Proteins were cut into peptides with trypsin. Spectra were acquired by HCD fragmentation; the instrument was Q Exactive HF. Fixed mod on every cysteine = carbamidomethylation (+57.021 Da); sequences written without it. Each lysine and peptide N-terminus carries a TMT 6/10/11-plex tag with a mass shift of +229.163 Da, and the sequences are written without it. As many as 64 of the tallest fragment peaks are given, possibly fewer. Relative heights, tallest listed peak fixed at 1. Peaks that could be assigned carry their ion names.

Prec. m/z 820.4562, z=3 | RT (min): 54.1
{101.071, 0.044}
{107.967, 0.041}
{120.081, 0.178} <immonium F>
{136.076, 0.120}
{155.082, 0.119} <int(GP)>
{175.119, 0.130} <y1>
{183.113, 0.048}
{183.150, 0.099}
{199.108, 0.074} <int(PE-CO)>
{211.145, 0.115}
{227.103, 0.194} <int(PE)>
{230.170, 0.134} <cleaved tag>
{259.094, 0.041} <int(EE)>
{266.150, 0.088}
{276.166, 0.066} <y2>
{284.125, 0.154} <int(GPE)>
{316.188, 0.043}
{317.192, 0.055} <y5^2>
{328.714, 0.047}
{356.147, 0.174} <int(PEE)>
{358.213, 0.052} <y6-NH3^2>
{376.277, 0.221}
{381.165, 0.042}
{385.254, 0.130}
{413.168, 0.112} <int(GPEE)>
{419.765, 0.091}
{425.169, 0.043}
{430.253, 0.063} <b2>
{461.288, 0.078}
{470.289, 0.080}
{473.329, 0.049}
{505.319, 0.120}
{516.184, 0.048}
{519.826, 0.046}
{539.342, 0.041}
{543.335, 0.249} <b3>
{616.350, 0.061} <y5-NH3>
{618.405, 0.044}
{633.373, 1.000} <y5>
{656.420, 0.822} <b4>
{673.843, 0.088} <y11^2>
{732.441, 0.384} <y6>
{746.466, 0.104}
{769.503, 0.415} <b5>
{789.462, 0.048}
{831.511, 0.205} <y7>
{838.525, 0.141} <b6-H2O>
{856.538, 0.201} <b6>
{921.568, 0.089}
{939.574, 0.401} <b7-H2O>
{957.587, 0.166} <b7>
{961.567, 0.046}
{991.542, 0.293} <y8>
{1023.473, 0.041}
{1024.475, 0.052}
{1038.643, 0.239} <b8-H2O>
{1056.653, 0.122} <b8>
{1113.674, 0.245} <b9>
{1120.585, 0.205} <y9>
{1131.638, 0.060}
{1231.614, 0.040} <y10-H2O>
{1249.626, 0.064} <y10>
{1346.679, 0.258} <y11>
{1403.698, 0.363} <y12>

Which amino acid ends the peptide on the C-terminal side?
R = arginine.

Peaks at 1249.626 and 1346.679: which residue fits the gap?
Gap: 97.053 | Match: proline (P) | Residue mass: 97.053

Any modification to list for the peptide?
No, none.

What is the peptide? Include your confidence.
* AELLISTVGPEECVVPFLTR 0.99

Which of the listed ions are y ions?
y1, y2, y5, y6, y7, y8, y9, y10, y11 and y12.

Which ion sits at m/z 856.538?
The identity of the m/z 856.538 peak is b6: the first 6 residues (AELLIS), charge 1+.

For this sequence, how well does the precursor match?
The theoretical value, m/z 820.4521, yields a relative error of +5.0 ppm.